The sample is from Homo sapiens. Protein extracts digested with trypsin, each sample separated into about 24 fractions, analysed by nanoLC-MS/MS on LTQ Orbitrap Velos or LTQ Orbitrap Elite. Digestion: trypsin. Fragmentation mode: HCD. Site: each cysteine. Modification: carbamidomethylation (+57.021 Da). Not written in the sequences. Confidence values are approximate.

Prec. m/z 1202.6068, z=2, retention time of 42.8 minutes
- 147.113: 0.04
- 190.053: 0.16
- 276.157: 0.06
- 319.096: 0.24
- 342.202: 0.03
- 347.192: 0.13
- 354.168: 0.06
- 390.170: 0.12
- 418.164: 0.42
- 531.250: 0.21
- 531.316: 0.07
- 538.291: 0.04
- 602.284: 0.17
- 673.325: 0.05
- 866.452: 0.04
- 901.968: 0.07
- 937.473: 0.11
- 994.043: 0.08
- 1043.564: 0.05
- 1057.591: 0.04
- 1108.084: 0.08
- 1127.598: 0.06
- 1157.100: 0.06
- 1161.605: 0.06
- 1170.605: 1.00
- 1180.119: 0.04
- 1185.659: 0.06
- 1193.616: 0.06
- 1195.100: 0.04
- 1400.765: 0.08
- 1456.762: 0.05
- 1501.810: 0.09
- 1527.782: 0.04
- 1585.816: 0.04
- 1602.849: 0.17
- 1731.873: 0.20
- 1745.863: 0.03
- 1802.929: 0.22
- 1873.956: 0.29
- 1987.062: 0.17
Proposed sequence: [Acetyl]-M[Oxidation]EVLAAETTSQQERLQAIAEK 0.99
Mods: acetylation on the N-terminus and oxidation on M1
Formula: C100H170N28O38S
Theoretical neutral mass: 2403.1952 Da
Explained intensity: 93%
Backbone bonds with an ion: 16 of 20
Source protein: Paralemmin-1 (PALM, O75781)
Neutral mass: 2403.199 Da
Order taken from the database: S10-Q11, E13-L15, A17-I18
Assigned peaks:
147.113 y1
190.053 b1
276.157 y2
319.096 b2
342.202 int. EVL
347.192 y3
354.168 b3-CH4SO
390.170 a3
418.164 b3
531.250 b4
531.316 y5
538.291 b5-CH4SO
602.284 b5
673.325 b6
866.452 y15 2+
901.968 y16 2+
937.473 y17 2+
994.043 y18 2+
1043.564 y19 2+
1057.591 y9
1108.084 y20 2+
1170.605 prec-CH4SO 2+
1185.659 y10
1193.616 prec-H2O 2+
1400.765 y12
1501.810 y13
1585.816 y14-NH3
1602.849 y14
1731.873 y15
1745.863 b15
1802.929 y16
1873.956 y17
1987.062 y18